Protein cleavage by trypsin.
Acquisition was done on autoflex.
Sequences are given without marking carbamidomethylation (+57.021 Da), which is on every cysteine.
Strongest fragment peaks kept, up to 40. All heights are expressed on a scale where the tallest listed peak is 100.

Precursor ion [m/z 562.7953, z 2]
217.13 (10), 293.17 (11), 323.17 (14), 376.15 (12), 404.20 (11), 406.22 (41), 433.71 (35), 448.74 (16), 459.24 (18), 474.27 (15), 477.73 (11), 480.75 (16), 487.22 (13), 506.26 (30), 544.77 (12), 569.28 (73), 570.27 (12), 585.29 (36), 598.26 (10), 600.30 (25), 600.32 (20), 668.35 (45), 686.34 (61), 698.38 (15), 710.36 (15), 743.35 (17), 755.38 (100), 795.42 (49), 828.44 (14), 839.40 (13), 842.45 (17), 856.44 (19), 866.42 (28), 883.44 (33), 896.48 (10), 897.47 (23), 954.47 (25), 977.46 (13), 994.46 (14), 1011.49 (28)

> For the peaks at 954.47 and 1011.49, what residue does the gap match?
Observed difference: 57.02. Matching residue: glycine (G). Residue mass: 57.02.

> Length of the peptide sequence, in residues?
Number of residues: 10.

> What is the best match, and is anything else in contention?
LGAQSVYHLH (prob. 99%)

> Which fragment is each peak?
406.22 y3, 569.28 y4, 668.35 y5, 755.38 y6, 883.44 y7, 954.47 y8, 1011.49 y9, 506.26 y9^2+, 433.71 y7-17^2+, 994.46 y9-17, 839.40 b8-17

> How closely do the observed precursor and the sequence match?
Theory gives m/z 562.7960; the error is then -1.2 ppm.

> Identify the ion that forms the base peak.
The annotation at m/z 755.38 is y6, which stands for the last 6 residues (SVYHLH), charge 1+.